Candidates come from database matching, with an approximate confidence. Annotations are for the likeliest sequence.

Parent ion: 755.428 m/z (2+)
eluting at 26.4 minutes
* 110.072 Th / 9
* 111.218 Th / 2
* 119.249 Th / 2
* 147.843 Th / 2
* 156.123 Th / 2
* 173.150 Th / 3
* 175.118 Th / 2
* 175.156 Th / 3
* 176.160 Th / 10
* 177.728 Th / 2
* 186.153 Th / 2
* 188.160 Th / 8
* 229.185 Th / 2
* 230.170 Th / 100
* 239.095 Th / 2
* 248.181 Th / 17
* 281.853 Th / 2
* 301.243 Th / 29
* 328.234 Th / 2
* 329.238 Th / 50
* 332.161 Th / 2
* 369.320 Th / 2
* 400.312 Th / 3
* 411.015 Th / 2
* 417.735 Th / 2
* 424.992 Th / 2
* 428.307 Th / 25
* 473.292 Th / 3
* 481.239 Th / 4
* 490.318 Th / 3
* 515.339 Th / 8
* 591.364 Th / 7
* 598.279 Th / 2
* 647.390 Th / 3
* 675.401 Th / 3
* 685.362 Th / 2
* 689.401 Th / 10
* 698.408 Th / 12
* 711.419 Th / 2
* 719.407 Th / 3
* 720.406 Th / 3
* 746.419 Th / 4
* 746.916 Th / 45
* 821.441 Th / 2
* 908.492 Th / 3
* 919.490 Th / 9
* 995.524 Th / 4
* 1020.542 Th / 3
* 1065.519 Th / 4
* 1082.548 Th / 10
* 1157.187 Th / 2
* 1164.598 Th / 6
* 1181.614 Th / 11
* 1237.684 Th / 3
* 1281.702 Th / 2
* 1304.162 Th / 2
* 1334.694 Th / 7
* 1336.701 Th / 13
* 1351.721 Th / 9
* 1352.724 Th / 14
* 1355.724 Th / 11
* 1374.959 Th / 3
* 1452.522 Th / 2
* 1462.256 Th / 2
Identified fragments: 490.318 -> y2, 591.364 -> y3, 720.406 -> y4, 908.492 -> y6, 995.524 -> y7, 1082.548 -> y8, 1181.614 -> y9, 329.238 -> b1, 428.307 -> b2, 515.339 -> b3, 689.401 -> b5, 919.490 -> b7, 1020.542 -> b8, 473.292 -> y2-NH3, 1065.519 -> y8-NH3, 1164.598 -> y9-NH3, 301.243 -> a1, 400.312 -> a2, 746.419 -> prec-H2O^2, 746.916 -> prec-NH3^2, 230.170 -> cleaved tag
Proposed sequence: (tmt)-VVSSSTETK(tmt)N (almost certain, 99%)
Mods: a TMT 6/10/11-plex tag on the N-terminus and a TMT 6/10/11-plex tag on K9 | Theoretical neutral mass: 1508.8452 Da | From protein: Keratin 18a, tandem duplicate 1 (krt18a.1, I3JRH6) | Measured neutral mass: 1508.841 Da | Specificity: one end was not made by the enzyme

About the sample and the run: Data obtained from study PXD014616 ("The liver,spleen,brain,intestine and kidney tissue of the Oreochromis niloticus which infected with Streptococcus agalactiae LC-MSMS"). The sample was taken from Oreochromis niloticus niloticus. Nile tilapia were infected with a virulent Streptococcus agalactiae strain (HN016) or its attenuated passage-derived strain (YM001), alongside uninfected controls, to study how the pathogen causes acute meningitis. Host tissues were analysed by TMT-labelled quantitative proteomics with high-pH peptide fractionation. The protease used was trypsin. The fragmentation method was HCD, and the measurements were made on Q Exactive.